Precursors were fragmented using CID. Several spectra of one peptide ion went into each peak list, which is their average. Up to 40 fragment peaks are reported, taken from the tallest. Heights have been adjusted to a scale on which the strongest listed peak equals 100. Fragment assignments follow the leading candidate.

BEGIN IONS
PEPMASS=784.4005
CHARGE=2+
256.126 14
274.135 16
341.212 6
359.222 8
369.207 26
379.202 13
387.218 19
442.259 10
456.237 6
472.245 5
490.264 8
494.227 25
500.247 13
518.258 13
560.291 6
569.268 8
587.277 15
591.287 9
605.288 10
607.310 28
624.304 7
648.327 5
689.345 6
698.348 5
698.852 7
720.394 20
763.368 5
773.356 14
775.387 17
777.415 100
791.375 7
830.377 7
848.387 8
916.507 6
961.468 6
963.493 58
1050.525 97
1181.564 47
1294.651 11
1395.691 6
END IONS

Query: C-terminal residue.
Arginine (R)

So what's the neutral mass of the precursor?
1566.786 Da, the result of (m/z minus 1.00728) times 2.

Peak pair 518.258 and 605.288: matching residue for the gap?
The interval measures 87.030 and matches serine (S), residue mass 87.032.

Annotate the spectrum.
379.202 (y3); 494.227 (y4); 607.310 (y5); 720.394 (y6); 777.415 (y7); 963.493 (y8); 1050.525 (y9); 1181.564 (y10); 591.287 (y10++); 1294.651 (y11); 1395.691 (y12); 698.348 (y12++); 274.135 (b3); 387.218 (b4); 518.258 (b5); 605.288 (b6); 848.387 (b8); 961.468 (b9); 689.345 (y12-H2O++); 256.126 (b3-H2O); 369.207 (b4-H2O); 500.247 (b5-H2O); 587.277 (b6-H2O); 773.356 (b7-H2O); 830.377 (b8-H2O); 359.222 (a4); 490.264 (a5); 775.387 (parent-H2O++); 698.852 (y12++ 13C)

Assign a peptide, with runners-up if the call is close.
TATLMSWGLIDFGR - 99%

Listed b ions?
b3, b4, b5, b6, b8 and b9.